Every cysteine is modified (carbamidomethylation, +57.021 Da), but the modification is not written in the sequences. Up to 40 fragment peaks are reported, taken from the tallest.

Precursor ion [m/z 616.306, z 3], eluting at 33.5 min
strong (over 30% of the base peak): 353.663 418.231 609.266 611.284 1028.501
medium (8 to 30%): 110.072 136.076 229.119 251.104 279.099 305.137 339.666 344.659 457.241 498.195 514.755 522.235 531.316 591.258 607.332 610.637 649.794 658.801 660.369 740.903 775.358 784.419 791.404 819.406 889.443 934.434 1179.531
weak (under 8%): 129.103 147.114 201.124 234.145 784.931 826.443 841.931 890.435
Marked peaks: b5 = 609.266, y4 = 418.231, b6++ = 353.663, y10 = 1028.501, imm Y = 136.076, b4 = 522.235, b7 = 819.406, b5-H2O = 591.258, b6-H2O++ = 344.659, y9++ = 457.241, b12++ = 658.801, parent-NH3+++ = 610.637, y5 = 531.316, b11 = 1179.531, imm H = 110.072, y10++ = 514.755, b12-H2O++ = 649.794, internal IN[Deamidated] = 229.119, a7 = 791.404, internal YD = 279.099, b5++ = 305.137, internal YD-CO = 251.104, b8 = 934.434, y1 = 147.114, y1-H2O = 129.103, y8 = 826.443, y2 = 234.145, internal IN[Deamidated]-CO = 201.124
Call: SRYDSPIN[Deamidated]SASHIPSSK - confident
Modifications: deamidation on N8 | Calculated monoisotopic mass: 1845.8857 Da | Explained intensity: 77% | Bonds covered: 11 of 16 | Source protein: Actin-binding LIM protein 1 (ABLIM1, O14639) | Order not fixed by the main ion series: S1-D4, A10-S11, P14-S15

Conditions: The analysed material came from Homo sapiens. Which fragmentation method? HCD.